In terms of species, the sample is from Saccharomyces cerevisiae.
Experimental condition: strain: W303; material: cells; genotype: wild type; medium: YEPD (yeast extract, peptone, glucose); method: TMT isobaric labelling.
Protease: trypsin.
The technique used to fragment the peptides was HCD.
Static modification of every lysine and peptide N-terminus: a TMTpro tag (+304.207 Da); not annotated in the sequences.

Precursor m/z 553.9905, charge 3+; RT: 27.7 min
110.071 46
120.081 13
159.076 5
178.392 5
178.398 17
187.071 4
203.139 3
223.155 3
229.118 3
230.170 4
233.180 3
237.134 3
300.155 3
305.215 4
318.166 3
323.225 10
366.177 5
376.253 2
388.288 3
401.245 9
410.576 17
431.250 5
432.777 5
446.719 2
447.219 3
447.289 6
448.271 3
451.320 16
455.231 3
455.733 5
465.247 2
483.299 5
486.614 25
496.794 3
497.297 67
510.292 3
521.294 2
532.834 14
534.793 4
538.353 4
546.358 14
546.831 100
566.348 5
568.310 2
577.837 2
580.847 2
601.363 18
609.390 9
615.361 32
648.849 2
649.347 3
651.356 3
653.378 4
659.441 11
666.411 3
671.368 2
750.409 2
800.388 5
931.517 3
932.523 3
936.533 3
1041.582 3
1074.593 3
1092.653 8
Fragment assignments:
120.081  F immonium
305.215  cleaved tag
376.253  b_1
447.289  b_2
451.320  y_1
546.358  b_3
566.348  y_2
653.378  y_3
659.441  b_4
Shortlist:
* AAVIFNSSDK (prob. 0.90)
Mods: only the fixed ones | Molecular formula: C62[13C]14H124N14[15N]4O22 | Calculated monoisotopic mass: 1658.9489 Da | Precursor mass error: +0.5 ppm | Intensity explained: 13% | Bonds covered: 7 of 9 | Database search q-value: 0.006 | Protein's organism: Saccharomyces cerevisiae